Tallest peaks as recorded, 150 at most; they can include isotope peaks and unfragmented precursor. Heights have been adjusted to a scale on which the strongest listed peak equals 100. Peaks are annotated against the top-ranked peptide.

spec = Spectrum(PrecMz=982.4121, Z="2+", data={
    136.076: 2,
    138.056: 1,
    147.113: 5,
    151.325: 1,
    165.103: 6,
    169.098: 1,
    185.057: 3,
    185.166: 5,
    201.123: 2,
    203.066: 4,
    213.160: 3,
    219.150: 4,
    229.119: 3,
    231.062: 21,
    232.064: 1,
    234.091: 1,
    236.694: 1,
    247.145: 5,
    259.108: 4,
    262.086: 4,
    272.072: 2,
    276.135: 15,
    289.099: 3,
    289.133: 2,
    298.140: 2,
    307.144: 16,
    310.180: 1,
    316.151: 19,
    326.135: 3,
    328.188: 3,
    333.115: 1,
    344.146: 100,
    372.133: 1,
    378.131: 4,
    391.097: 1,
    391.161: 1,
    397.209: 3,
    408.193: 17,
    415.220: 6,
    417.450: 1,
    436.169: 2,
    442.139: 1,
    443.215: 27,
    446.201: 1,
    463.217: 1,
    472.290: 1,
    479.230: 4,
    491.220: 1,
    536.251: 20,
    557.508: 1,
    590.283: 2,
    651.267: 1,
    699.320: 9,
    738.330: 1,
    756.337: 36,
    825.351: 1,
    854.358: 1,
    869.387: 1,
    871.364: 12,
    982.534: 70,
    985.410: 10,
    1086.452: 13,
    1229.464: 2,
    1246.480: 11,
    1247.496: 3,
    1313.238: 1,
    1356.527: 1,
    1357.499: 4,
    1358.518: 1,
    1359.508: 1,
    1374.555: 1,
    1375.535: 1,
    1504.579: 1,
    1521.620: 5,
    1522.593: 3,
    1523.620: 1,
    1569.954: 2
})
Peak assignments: 147.113 (y1 +K); 307.144 (y2 +C[Carbamidomethyl]); 408.193 (y3 +T); 479.230 (y4 +A); 536.251 (y5 +G); 699.320 (y6 +Y); 756.337 (y7 +G); 871.364 (y8 +N[Deamidated]); 985.410 (y9 +N); 1086.452 (y10 +T); 1246.480 (y11 +C[Carbamidomethyl]); 1374.555 (y12 +Q); 1521.620 (y13 +F); 231.062 (b2 +DD); 344.146 (b3 +L); 443.215 (b4 +V); 590.283 (b5 +F); 289.133 (y2-H2O); 738.330 (y7-H2O); 1229.464 (y11-NH3); 1356.527 (y12-H2O); 1504.579 (y13-NH3); 326.135 (b3-H2O); 203.066 (a2); 316.151 (a3); 415.220 (a4); 185.166 (int LV-CO); 201.123 (int DL-CO); 213.160 (int LV); 219.150 (int VF-CO); 229.119 (int DL); 234.091 (int C[Carbamidomethyl]T-CO); 247.145 (int VF); 262.086 (int C[Carbamidomethyl]T); 276.135 (int FQ); 289.099 (int QC[Carbamidomethyl]); 328.188 (int DLV); 436.169 (int FQC[Carbamidomethyl]); 136.076 (imm. Y); 232.064 (b2 iso1)
Proposed sequence: DDLVFQC[Carbamidomethyl]TNN[Deamidated]GYGATC[Carbamidomethyl]K (99%)
PTMs: carbamidomethylation on C7, deamidation on N10 and carbamidomethylation on C16
Molecular formula: C81H122N22O31S2
Calculated monoisotopic mass: 1962.8088 Da
Precursor mass error: +0.4 ppm
Cleavages seen: 15 of 16
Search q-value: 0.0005

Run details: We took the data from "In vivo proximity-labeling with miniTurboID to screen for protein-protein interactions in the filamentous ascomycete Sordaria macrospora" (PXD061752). Biological source: Sordaria macrospora. The sample: material: mycelium, biotin affinity-enriched proteins; medium: Biomalt maize medium. Proteolytic enzyme: trypsin. The peptides were measured on Q Exactive HF. Fragment m/z values are singly charged equivalents where a charge could be assigned, and as recorded otherwise.